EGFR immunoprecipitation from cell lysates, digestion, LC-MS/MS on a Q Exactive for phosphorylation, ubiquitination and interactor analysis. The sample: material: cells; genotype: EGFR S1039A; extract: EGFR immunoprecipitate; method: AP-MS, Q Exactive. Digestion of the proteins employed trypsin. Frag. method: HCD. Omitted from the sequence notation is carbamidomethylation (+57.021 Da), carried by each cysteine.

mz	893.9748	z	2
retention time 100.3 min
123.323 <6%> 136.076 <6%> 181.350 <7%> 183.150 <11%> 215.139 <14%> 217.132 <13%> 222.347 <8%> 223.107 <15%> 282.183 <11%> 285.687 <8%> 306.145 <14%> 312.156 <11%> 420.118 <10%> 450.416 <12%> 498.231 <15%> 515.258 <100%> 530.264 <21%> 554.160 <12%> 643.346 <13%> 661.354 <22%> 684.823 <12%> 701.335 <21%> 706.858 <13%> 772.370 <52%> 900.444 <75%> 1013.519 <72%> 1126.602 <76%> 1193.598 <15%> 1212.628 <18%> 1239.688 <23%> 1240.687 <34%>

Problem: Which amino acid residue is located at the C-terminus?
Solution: R (arginine).

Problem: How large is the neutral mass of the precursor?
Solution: Subtract 1.00728 from the m/z and multiply the result by 2: 1785.935 Da.

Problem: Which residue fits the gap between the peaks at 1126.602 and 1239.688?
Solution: Subtraction gives 113.086, which matches the residue mass of leucine or isoleucine (L/I) (113.084).

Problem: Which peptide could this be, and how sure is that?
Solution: EITGFLLIQAWPENR
Probability: 0.99

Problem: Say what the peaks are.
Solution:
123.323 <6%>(?) 136.076 <6%>(?) 181.350 <7%>(?) 183.150 <11%>(?) 215.139 <14%>(a2) 217.132 <13%>(?) 222.347 <8%>(?) 223.107 <15%>(?) 282.183 <11%>(?) 285.687 <8%>(?) 306.145 <14%>(internal-TGF) 312.156 <11%>(?) 420.118 <10%>(?) 450.416 <12%>(?) 498.231 <15%>(y4-NH3) 515.258 <100%>(y4) 530.264 <21%>(b5-H2O) 554.160 <12%>(?) 643.346 <13%>(b6-H2O) 661.354 <22%>(b6) 684.823 <12%>(?) 701.335 <21%>(y5) 706.858 <13%>(?) 772.370 <52%>(y6) 900.444 <75%>(y7) 1013.519 <72%>(y8) 1126.602 <76%>(y9) 1193.598 <15%>(?) 1212.628 <18%>(?) 1239.688 <23%>(y10) 1240.687 <34%>(y10+i)

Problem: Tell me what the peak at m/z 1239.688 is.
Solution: Peak m/z 1239.688 -> y10: the last 10 residues (LLIQAWPENR), charge 1+.

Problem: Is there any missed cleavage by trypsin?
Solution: The peptide contains none.